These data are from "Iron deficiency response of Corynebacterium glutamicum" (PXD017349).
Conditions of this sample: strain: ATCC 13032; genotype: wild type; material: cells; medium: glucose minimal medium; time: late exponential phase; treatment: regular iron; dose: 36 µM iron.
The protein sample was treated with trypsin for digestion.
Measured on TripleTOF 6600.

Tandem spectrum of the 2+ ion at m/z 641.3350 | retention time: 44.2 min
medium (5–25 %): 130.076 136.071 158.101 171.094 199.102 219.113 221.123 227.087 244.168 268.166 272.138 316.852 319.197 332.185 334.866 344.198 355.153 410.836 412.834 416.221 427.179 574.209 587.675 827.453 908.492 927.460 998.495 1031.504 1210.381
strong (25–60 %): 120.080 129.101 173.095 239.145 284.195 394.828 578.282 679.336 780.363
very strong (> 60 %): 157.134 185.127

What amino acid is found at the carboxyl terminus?
K, that is, lysine.

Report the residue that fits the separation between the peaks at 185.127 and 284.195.
Taking the difference yields 99.068, in agreement with valine (V), residue mass 99.068.

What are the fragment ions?
319.197 y(3)+ +TAK | 578.282 y(6)+ +SGD | 679.336 y(7)+ +T | 780.363 y(8)+ +T | 927.460 y(9)+ +F | 998.495 y(10)+ +A | 185.127 b(2)+ +AL | 284.195 b(3)+ +V | 416.221 y(4)-H2O+ | 157.134 a(2)+ | 219.113 int(AF) | 120.080 immonium F

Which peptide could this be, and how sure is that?
ALVAFTTSGDTAK
ID confidence: very high, 99%

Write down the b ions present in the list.
b2 and b3.

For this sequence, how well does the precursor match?
Expected m/z 641.3379; deviation -4.5 ppm.

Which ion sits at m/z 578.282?
m/z 578.282 corresponds to y(6)+, i.e. the last 6 residues (SGDTAK), charge 1+.

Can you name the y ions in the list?
y3, y6, y7, y8, y9 and y10.